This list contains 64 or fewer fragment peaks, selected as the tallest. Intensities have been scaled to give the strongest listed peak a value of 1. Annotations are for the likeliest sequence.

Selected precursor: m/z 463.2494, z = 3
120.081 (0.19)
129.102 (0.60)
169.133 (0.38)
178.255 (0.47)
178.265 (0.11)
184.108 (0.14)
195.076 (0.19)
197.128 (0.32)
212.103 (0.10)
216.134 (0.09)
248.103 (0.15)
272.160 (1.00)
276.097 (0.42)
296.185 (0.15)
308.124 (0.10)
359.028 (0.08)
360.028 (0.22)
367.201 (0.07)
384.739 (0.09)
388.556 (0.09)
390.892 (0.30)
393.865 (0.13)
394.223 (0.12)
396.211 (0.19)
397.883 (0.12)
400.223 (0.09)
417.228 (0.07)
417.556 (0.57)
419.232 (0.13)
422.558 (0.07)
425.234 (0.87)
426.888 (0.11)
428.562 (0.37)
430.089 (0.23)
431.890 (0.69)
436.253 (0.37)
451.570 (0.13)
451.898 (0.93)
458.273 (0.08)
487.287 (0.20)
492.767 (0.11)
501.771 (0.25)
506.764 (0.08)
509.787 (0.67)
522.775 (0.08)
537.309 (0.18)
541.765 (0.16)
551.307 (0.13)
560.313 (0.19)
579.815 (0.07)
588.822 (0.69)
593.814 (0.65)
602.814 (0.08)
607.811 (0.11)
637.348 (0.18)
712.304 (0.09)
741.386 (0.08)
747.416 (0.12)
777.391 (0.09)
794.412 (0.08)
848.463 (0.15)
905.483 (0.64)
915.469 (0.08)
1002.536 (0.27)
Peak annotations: [(120.081, "F immonium"), (184.108, "a2"), (195.076, "b2-NH3"), (212.103, "b2"), (272.160, "y3"), (425.234, "y12^3"), (436.253, "y8^2"), (487.287, "y5"), (509.787, "y9^2"), (551.307, "y10-H2O^2"), (560.313, "y10^2"), (579.815, "y11-H2O^2"), (588.822, "y11^2"), (637.348, "y12^2")]
Assignment: NPGTFRDLSKPVG
ID confidence: secure, 99%
Modifications: none
Formula: C61H98N18O19
Monoisotopic mass: 1386.7256 Da
Bonds covered: 7 of 12
Protein match: Protein FAN (NSMAF, Q92636)
Location: 352-364
Taxon: Homo sapiens

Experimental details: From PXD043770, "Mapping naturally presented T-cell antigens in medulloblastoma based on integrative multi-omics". Species: Homo sapiens. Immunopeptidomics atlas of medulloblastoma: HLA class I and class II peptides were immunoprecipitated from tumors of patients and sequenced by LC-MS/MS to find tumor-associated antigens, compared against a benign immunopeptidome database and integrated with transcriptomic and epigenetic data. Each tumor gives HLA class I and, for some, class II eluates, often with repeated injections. Recorded for this sample: material: brain tumor tissue; clinical group: medulloblastoma; extract: HLA class II immunoprecipitation (Tü39 and L243). There was no protease digestion in this experiment. Recorded with HCD fragmentation (instrument: Orbitrap Fusion Lumos).